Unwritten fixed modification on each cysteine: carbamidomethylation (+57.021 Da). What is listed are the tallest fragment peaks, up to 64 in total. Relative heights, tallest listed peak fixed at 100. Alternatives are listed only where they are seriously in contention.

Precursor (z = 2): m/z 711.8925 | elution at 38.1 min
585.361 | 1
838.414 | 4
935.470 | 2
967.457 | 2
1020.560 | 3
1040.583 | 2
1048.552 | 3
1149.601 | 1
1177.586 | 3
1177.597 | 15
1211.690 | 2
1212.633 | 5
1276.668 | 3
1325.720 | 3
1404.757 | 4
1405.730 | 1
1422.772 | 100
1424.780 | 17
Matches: {"PIGDQGRNPIEVK": "99%"}
Share of listed intensity explained: 84%; Backbone bonds with an ion: 8 of 12; Measured neutral mass: 1421.770 Da; Peptide ends: one end was not made by the enzyme; Order taken from the database: G3-D4, Q5-N8
Labelled peaks:
y5 585.361
b8 838.414
b9 935.470
a10 1020.560
y9 1040.583
b10 1048.552
a11 1149.601
b11 1177.597
y11 1212.633
b12 1276.668
y12 1325.720
precursor 1422.772

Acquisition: Sample source (organism): Chryseobacterium nematophagum. The study asks how Rhs toxin complexes (RtnA, RtnB, RtnC) of Chryseobacterium nematophagum are secreted and whether secretion depends on the type IX secretion system. Culture supernatant proteins (secretomes) from wild type and a T9SS mutant were compared by label-free proteomics, three replicates each. The peptides come from proteins digested with trypsin. MS used: timsTOF HT.